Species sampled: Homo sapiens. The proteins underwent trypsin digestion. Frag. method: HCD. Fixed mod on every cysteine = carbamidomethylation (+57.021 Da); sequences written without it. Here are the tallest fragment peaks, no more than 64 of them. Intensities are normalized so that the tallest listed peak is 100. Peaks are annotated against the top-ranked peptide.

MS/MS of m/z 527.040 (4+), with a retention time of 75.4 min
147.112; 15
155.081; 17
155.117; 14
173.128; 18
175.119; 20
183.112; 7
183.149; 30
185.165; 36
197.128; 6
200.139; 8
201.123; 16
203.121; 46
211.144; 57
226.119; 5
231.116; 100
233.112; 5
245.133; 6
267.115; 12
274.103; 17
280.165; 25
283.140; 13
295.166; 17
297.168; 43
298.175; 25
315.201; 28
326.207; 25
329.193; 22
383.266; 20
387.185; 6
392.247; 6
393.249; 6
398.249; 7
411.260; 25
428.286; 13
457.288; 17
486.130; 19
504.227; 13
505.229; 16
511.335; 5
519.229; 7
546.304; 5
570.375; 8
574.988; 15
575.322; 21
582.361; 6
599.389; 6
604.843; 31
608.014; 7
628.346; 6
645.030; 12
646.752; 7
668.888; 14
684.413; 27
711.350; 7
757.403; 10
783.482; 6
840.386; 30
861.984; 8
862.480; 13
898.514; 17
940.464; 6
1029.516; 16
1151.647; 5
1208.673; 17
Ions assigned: 175.119 is y1 +R | 329.193 is y3 +GP | 457.288 is y4 +K | 570.375 is y5 +L | 684.413 is y6 +N | 783.482 is y7 +V | 392.247 is y7²⁺ | 898.514 is y8 +D | 1151.647 is y11 +PGV | 1208.673 is y12 +G | 604.843 is y12²⁺ | 668.888 is y13²⁺ +K | 861.984 is y17²⁺ | 574.988 is y17³⁺ | 608.014 is y18³⁺ +V | 155.081 is b2 +GP | 283.140 is b3 +Q | 274.103 is internal SGE | 387.185 is internal SGEL | 575.322 is y17³⁺ isotope | 862.480 is y17²⁺ isotope
Peptide candidates:
1) GPQVSGELKGPGVDVNLKGPR picked at isotope +1 0.45
2) GPQ(+0.98)VSGELKGPGVDVNLKGPR 0.45
From protein: Neuroblast differentiation-associated protein AHNAK (AHNAK, Q09666)
Taxon: Homo sapiens